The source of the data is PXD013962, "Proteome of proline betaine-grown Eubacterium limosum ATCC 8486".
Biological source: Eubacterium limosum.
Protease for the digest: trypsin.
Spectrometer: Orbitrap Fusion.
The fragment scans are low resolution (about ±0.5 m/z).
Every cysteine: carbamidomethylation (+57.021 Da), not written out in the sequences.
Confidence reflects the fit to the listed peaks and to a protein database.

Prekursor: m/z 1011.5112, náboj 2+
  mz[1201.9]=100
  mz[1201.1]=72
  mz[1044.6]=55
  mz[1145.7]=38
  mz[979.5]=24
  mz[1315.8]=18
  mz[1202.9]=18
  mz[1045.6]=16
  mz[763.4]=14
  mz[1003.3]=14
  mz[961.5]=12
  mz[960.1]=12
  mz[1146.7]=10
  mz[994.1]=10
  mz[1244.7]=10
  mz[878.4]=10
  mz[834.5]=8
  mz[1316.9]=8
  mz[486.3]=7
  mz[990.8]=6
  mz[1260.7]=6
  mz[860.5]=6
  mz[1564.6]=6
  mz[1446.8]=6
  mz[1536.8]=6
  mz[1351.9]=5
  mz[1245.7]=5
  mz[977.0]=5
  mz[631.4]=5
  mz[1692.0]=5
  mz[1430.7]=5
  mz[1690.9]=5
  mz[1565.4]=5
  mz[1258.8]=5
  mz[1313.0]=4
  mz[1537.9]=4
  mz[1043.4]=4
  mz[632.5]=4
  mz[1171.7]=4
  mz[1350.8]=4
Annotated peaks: none
What it could be: unassigned
Measured neutral mass: 2021.008 Da